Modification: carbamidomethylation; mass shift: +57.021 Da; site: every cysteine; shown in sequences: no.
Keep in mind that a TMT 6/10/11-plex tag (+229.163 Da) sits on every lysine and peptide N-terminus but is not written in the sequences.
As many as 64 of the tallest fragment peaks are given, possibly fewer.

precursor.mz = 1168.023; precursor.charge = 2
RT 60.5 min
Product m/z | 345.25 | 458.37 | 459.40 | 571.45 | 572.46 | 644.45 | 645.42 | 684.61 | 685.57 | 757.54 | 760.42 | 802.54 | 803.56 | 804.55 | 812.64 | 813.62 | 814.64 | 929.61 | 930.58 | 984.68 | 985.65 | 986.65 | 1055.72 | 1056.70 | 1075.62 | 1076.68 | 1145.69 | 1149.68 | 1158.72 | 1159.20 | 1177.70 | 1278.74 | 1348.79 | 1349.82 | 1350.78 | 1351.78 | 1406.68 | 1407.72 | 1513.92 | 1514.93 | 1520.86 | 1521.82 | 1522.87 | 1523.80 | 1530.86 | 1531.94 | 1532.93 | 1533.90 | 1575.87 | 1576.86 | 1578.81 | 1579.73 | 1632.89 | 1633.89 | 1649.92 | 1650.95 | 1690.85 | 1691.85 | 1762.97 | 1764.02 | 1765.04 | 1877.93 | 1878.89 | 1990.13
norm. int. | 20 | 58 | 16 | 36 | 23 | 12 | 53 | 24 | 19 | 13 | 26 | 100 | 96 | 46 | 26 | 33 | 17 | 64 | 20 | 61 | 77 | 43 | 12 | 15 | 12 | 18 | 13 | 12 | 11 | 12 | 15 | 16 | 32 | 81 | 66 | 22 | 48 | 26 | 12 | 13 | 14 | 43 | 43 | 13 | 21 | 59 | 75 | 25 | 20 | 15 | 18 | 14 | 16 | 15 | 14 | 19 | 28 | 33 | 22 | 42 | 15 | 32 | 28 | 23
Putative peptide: LDWLGN[+0.9840]CSGLNDDSYGYR [high]
PTMs: deamidation on N6 | Molecular formula: C98[13C]4H148N25[15N]O35S | Share of listed intensity explained: 32% | Order taken from the database: L1-D2, C7-D12, S14-R18
Labelled peaks:
b6	929.61
b2	458.37
y5	645.42
y12	1406.68
y13	1521.82
y13 13C	1522.87
y15	1691.85
y16	1877.93
y16 13C	1878.89
b13	1690.85
y6	760.42
y12 13C	1407.72
b6 13C	930.58
b12	1575.87
y14	1578.81
b2 13C	459.40
b12 13C	1576.86
y14 13C	1579.73
b4	757.54
p-H2O^2	1159.20
b3	644.45
b8-H2O	1158.72

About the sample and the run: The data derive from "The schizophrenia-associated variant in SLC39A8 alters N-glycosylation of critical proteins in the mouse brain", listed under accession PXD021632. The study asks whether the schizophrenia-associated A391T variant of the manganese transporter SLC39A8 changes protein N-glycosylation in the brain, using homozygous knock-in mice compared with wild type. Cortex N-glycopeptides from several mice were enriched, TMT-labelled, pooled and fractionated by high-pH reversed phase. These runs are fractions of one multiplexed pool. Sample details: organism: Mus musculus; material: cerebral cortex; time: adult; extract: N-glycopeptides (HILIC and multi-lectin enrichment, PNGase F deglycosylated); fraction: 8. The peptides come from proteins digested with trypsin. Instrument and fragmentation method: Orbitrap Fusion Lumos, CID. Fragment masses are of low resolution, good to about 0.5 m/z.